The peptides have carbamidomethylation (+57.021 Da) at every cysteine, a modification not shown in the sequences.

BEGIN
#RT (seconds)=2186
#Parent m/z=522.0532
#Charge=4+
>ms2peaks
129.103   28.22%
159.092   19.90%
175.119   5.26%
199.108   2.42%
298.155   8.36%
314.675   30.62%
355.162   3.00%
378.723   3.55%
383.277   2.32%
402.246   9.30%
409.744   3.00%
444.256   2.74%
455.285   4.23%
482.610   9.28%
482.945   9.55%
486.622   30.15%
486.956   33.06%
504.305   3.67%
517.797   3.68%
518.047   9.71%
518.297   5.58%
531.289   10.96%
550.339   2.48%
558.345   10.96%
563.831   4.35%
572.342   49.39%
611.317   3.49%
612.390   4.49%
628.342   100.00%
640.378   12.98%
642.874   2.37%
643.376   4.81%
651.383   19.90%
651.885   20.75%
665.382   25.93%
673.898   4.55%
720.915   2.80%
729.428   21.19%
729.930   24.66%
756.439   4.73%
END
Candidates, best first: {"RLIQELRPHWKPEQVR": "near certain"}
Modified residues: none | Elemental formula: C94H153N31O23 | Calculated mass: 2084.1756 Da | Precursor mass error: +3.9 ppm | Share of listed intensity explained: 77% | Backbone bonds with an ion: 9 of 15 | Protein: Ethanolamine kinase 2 (ETNK2, Q9NVF9) | Location: 69-84 | Precursor neutral mass: 2084.184 Da
Interpreted peaks: 159.092 -> imm. W, 175.119 -> y1, 314.675 -> y5++, 355.162 -> internal-PEQ, 378.723 -> y6++, 383.277 -> b3, 402.246 -> y3, 455.285 -> b7++, 482.610 -> y11+++, 482.945 -> y11+++ isotope, 486.622 -> b11+++, 486.956 -> b11+++ isotope, 504.305 -> internal-LRPH, 517.797 -> p-NH3++++, 531.289 -> y4, 563.831 -> b9-NH3++, 572.342 -> b9++, 611.317 -> y5-NH3, 628.342 -> y5, 640.378 -> b5, 665.382 -> b10++, 720.915 -> b11-NH3++, 729.428 -> b11++, 729.930 -> b11++ isotope, 756.439 -> y6

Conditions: The sample material stems from Homo sapiens. The experiment used HCD for fragmentation.